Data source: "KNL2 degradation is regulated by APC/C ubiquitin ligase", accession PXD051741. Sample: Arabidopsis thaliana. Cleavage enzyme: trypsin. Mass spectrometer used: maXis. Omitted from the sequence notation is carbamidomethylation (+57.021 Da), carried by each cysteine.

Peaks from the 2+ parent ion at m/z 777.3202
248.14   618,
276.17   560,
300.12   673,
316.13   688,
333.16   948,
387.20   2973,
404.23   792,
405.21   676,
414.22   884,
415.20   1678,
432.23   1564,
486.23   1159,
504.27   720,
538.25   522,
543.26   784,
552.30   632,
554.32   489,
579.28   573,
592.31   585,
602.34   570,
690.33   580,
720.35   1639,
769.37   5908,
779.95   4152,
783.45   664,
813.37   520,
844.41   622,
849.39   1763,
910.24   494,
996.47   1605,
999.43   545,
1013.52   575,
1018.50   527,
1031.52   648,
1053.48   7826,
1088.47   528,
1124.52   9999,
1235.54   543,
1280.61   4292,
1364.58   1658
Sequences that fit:
1. (+42.01)-M(+15.99)EFDEYEYLEK	90%
Modifications: acetylation on the N-terminus and oxidation on M1
Molecular formula: C70H96N12O26S
Calculated monoisotopic mass: 1552.6279 Da
Mass error: -1.3 ppm
Share of listed intensity explained: 6%
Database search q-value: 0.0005
Measured neutral mass: 1552.626 Da
Stretches of unproven order: D4-E5, Y6-E7, Y8-K11
Annotated peaks: y4 = 552.30 | y6 = 844.41 | y8 = 1088.47 | y9 = 1235.54 | y10 = 1364.58